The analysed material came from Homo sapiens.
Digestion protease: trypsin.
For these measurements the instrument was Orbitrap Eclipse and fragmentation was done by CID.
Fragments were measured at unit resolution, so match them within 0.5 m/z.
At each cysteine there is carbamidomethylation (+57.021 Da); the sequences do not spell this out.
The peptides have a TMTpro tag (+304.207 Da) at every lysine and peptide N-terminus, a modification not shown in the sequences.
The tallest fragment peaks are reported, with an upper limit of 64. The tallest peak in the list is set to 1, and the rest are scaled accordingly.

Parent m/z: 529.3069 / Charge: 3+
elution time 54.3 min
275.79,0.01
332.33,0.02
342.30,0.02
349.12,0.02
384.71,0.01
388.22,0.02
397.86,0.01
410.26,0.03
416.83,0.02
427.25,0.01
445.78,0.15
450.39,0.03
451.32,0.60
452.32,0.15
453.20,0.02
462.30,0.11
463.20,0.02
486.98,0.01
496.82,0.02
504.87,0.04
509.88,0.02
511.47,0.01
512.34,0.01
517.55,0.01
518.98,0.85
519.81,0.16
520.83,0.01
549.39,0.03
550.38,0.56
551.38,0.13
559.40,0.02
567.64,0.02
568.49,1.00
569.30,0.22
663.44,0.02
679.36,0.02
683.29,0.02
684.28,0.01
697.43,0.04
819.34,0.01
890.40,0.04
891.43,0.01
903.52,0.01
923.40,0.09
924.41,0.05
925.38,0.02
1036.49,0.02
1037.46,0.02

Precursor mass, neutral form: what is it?
From (m/z − 1.00728) × 3 we get 1584.899 Da.

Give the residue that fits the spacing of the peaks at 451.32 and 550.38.
The interval measures 99.06 and matches valine (V), residue mass 99.07.

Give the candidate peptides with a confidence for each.
MATADEIVK
Estimated probability: 90%

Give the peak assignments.
451.32  y1+
550.38  y2+
332.33  y3++
923.40  b6+
462.30  b6++
518.98  b7++
568.49  b8++
890.40  y5-NH3+
452.32  y1+ isotope
551.38  y2+ isotope
891.43  y5-NH3+ isotope
924.41  b6+ isotope

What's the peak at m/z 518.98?
For m/z 518.98, the assignment is b7++: the first 7 residues (MATADEI), charge 2+.

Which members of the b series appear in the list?
b6, b7 and b8.

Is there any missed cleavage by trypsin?
No, none.

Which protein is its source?
Triokinase/FMN cyclase (TKFC, Q3LXA3), residues 231 to 239.